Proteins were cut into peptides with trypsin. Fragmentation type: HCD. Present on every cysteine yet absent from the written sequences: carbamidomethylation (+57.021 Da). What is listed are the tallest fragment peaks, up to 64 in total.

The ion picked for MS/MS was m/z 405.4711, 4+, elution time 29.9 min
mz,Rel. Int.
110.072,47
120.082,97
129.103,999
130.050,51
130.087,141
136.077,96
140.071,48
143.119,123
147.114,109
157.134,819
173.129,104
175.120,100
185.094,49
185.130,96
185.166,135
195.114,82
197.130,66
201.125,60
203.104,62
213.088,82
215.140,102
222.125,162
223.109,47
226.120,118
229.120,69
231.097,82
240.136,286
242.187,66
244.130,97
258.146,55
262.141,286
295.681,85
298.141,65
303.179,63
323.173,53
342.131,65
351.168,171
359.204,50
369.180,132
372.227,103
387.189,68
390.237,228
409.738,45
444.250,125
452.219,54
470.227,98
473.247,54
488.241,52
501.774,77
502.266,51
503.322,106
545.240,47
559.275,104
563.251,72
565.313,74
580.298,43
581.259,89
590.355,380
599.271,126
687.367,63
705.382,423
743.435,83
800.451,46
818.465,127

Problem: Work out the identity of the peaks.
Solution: 129.103 y1-H2O | 157.134 a2 | 705.382 y6 | 590.355 y5 | 262.141 y2 | 390.237 y3 | 130.087 y1-NH3 | 369.180 internal EKE-H2O | 818.465 y7 | 444.250 internal DSLK | 147.114 y1 | 503.322 y4 | 372.227 y3-H2O | 244.130 y2-H2O | 185.130 b2 | 295.681 y5^2 | 387.189 internal EKE | 687.367 y6-H2O | 488.241 internal EKET | 800.451 y7-H2O | 409.738 y7^2 | 580.298 y10-H2O^2

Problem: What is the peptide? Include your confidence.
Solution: AIEKETELDSLKDK, 99%

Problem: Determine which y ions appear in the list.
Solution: y1, y2, y3, y4, y5, y6 and y7.